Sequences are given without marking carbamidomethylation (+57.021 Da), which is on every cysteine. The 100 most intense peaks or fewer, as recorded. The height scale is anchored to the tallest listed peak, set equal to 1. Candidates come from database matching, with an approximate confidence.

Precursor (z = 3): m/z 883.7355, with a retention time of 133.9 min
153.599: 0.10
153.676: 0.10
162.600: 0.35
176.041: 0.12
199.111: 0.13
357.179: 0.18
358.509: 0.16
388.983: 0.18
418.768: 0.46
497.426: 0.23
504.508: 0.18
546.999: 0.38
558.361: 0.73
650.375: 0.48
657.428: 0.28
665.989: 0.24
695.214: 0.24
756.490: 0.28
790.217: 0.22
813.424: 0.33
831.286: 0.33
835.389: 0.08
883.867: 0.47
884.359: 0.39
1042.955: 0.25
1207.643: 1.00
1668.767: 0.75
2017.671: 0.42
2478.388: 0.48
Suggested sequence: LNEEDDDPGDNEVGCSFVVGLIQK
Chance of being right: 90%
PTMs: only the fixed ones
Chemical formula: C111H173N29O44S
Calculated monoisotopic mass: 2648.1912 Da
Share of listed intensity explained: 29%
Bond coverage: 6 of 23
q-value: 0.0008
Protein match: calpain-2 (LOC113065139, A0A6P6M6E5)
Residues: 389-412
Assigned peaks: 1207.643 (y(11)), 558.361 (y(5)), 831.286 (b(7)), 756.490 (y(7)), 657.428 (y(6)), 357.179 (b(3))

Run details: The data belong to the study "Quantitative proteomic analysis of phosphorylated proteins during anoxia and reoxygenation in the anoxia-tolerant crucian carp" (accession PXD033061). The sample was sourced from Carassius carassius. Cleavage enzyme: trypsin. Instrument: Q Exactive.